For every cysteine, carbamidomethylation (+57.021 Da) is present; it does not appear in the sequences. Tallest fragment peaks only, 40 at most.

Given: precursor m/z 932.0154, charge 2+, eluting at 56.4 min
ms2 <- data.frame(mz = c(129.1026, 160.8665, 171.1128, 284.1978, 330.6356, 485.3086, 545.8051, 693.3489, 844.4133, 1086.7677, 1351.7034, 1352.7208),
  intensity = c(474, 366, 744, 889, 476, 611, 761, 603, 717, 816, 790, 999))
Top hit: VAILDPNDLNALEPLGAK
Posterior probability: 0.60
Not ruled out: nothing close
Fragment assignments:
| m/z | ion |
|---|---|
| 485.31 | y5 |
| 1351.70 | y13 |
| 171.11 | b2 |
| 284.20 | b3 |
| 129.10 | y1-H2O |

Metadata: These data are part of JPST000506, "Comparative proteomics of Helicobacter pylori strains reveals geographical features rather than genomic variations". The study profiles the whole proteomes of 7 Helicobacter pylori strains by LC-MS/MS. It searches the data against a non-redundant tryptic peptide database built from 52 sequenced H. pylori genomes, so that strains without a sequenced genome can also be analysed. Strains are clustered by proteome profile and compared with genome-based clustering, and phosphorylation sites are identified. Recorded for this sample: organism: Helicobacter pylori. The digest was prepared with trypsin.